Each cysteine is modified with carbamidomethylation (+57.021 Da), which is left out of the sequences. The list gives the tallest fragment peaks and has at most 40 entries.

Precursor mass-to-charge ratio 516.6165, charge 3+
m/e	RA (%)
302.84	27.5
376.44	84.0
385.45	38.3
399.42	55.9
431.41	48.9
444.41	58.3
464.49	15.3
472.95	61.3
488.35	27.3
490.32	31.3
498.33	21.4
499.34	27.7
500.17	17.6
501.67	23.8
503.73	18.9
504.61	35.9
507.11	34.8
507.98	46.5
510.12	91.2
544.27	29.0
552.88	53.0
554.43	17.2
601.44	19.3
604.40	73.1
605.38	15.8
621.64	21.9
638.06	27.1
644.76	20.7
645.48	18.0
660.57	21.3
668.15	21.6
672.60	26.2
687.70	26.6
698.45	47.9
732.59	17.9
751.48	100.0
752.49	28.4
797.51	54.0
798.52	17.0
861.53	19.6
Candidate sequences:
  KINVNEVFCGLVR (prob. 99%)
Precursor error: -0.8 ppm
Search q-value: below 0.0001
Precursor neutral mass: 1546.828 Da
Order taken from the database: K1-N5, G10-L11
Labelled peaks:
- 302.84: y_5++
- 376.44: y_6++
- 399.42: b_7++
- 444.41: y_4
- 472.95: b_8++
- 490.32: y_8++
- 552.88: b_9++
- 604.40: y_5
- 605.38: y_5 isotope
- 638.06: b_11++
- 687.70: b_12++
- 698.45: b_6
- 751.48: y_6
- 752.49: y_6 isotope
- 797.51: b_7
- 798.52: b_7 isotope

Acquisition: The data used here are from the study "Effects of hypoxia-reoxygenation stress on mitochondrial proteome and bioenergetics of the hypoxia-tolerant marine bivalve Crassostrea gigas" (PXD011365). This sample is of Magallana gigas origin. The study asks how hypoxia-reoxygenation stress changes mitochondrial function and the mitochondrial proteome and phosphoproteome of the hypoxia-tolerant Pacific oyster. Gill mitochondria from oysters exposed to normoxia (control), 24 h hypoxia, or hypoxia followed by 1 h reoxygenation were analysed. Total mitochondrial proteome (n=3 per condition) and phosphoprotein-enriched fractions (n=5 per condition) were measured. The sample: material: gill mitochondria; extract: phosphoprotein-enriched mitochondrial proteins. Proteolysis was carried out with trypsin. Low-resolution MS/MS; allow 0.5 m/z on fragment masses.